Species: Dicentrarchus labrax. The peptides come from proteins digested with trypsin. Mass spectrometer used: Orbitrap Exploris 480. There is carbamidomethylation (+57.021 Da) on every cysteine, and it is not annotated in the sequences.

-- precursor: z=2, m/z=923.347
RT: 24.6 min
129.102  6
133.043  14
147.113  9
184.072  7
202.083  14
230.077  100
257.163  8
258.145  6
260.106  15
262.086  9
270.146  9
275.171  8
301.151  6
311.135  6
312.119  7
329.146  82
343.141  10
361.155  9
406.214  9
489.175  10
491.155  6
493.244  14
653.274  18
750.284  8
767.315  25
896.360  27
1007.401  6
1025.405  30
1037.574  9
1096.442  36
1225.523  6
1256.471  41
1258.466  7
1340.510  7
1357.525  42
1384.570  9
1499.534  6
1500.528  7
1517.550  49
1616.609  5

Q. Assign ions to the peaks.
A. 147.11 -> y1, 275.17 -> y2, 406.21 -> y3, 493.24 -> y4, 653.27 -> y5, 767.32 -> y6, 896.36 -> y7, 1025.41 -> y8, 1096.44 -> y9, 1256.47 -> y10, 1357.53 -> y11, 1517.55 -> y12, 1616.61 -> y13, 230.08 -> b2, 329.15 -> b3, 489.18 -> b4, 129.10 -> y1-H2O, 257.16 -> y2-H2O, 258.15 -> y2-NH3, 750.28 -> y6-NH3, 1007.40 -> y8-H2O, 1499.53 -> y12-H2O, 1500.53 -> y12-NH3, 311.14 -> b3-H2O, 312.12 -> b3-NH3, 202.08 -> a2, 301.15 -> a3, 260.11 -> VC internal, 262.09 -> CT internal, 343.14 -> VCT-H2O internal, 361.16 -> VCT internal, 491.16 -> ENCS internal, 133.04 -> Imm-C(cam)

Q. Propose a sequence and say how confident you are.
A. NDVCTCAEENCSMQK, probability 0.99